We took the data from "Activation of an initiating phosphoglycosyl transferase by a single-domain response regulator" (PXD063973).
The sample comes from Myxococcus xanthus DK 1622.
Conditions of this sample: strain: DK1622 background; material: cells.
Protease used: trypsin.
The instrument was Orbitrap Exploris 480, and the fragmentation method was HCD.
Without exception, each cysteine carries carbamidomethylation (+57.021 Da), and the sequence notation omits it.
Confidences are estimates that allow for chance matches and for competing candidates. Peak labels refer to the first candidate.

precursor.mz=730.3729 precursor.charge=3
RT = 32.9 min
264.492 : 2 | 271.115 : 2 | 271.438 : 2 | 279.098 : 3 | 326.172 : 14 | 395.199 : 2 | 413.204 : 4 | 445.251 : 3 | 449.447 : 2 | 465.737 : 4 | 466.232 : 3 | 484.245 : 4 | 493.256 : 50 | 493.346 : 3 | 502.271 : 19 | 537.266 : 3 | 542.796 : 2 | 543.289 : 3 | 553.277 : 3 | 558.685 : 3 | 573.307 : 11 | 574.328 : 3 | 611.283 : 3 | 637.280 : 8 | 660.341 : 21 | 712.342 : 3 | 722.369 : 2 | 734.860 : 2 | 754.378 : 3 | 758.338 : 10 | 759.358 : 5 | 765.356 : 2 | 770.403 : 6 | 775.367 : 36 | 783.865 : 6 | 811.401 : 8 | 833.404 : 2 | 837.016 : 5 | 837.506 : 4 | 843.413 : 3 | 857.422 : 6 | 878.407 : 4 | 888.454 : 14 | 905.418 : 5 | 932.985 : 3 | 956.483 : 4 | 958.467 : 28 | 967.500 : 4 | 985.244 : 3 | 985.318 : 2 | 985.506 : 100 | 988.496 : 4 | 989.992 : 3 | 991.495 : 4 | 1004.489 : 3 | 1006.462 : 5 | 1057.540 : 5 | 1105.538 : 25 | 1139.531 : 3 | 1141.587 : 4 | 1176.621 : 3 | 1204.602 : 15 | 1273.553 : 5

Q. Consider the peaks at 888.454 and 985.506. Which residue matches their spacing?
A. A gap of 97.052 fits proline (P), residue mass 97.053.

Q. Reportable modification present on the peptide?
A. Modifications to report: none.

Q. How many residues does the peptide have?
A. 20 amino acid residues.

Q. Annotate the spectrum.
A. 445.251 [y4]; 502.271 [y5 +G]; 573.307 [y6 +A]; 660.341 [y7 +S]; 775.367 [y8 +D]; 888.454 [y9 +L]; 985.506 [y10 +P]; 493.256 [y10^2]; 542.796 [y11^2 +V]; 857.422 [y16^2]; 754.378 [b6]; 811.401 [b7 +G]; 958.467 [b8 +F]; 1105.538 [b9 +F]; 553.277 [b9^2]; 1204.602 [b10 +V]; 758.338 [y8-17]; 967.500 [y10-18]; 484.245 [y10-18^2]; 279.098 [internal DY]; 326.172 [internal PLD]; 413.204 [internal PLDS]

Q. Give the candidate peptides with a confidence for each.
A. VTFKDYGFFVPLDSAGAQAR
Estimated confidence: almost certain

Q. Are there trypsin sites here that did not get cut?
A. Yes, 1; the enzyme did not cut after K4.